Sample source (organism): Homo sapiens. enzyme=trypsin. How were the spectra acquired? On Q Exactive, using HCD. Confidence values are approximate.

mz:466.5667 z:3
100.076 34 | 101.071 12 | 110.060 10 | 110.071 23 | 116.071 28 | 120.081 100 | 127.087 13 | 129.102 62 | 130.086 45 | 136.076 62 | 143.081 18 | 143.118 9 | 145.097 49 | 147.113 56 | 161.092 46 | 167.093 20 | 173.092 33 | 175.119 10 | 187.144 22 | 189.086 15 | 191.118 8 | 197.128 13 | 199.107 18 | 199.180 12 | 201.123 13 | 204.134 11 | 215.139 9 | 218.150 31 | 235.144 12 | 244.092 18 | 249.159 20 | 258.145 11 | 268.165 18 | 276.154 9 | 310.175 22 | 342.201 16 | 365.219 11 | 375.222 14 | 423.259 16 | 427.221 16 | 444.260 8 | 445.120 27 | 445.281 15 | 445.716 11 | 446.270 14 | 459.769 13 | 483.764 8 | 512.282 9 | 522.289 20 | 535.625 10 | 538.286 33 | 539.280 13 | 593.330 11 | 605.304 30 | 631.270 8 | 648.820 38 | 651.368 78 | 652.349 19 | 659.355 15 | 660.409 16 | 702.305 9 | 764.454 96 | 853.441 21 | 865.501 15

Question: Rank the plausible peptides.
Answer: TSDQIH[Carbamidomethyl]FFFAK (fairly confident, 90%)

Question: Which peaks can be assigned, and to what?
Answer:
immonium Q 101.071
immonium H 110.071
immonium F 120.081
y1-H2O 129.102
y1-NH3 130.086
y1 147.113
a2 161.092
b2 189.086
y2-NH3 201.123
y2 218.150
y3 365.219
y6²⁺ 427.221
y7²⁺ 483.764
y4 512.282
y8-NH3²⁺ 539.280
y9²⁺ 605.304
y10²⁺ 648.820
y5 659.355
y6 853.441

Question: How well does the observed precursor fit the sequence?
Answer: Theoretical m/z = 466.5665, thus error = +0.5 ppm.